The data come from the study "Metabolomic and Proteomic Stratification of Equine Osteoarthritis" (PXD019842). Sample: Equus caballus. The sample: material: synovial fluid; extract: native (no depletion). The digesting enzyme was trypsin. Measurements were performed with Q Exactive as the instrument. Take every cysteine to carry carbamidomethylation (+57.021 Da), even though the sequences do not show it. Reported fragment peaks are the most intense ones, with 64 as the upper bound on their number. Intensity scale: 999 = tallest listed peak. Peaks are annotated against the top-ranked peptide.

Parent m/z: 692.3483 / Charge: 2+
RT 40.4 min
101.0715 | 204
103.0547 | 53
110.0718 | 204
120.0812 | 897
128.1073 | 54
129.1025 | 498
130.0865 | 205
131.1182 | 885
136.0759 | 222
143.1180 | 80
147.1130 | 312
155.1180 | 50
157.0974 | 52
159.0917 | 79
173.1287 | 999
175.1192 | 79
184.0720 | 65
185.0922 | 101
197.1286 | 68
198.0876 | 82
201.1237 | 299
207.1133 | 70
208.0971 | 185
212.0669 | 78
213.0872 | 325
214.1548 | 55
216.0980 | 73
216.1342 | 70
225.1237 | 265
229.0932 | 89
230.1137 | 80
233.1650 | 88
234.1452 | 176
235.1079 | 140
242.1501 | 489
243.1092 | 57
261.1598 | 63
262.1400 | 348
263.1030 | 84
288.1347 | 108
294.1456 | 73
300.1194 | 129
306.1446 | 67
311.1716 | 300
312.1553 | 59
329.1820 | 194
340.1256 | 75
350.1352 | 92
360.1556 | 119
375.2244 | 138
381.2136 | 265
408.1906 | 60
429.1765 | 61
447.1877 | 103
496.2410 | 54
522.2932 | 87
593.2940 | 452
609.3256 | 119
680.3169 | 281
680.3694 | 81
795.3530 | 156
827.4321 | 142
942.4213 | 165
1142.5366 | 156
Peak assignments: 147.11 [y1]; 234.15 [y2]; 381.21 [y3]; 496.24 [y4]; 593.29 [y5]; 795.35 [y7]; 942.42 [y8]; 1142.54 [y10]; 242.15 [b2]; 329.18 [b3]; 129.10 [y1-H2O]; 130.09 [y1-NH3]; 216.13 [y2-H2O]; 225.12 [b2-NH3]; 311.17 [b3-H2O]; 312.16 [b3-NH3]; 214.15 [a2]; 300.12 [internal-DSP]; 350.14 [internal-FDS]; 360.16 [internal-PDF]; 447.19 [internal-FDSP]; 101.07 [Imm-Q]; 120.08 [Imm-F]
Hits: {"LQSLFDSPDFSK": 0.90}
Modifications: none
Molecular formula: C63H94N14O21
Monoisotopic mass: 1382.6718 Da
Explained intensity: 46%
Backbone bonds with an ion: 9 of 11
Neutral mass: 1382.682 Da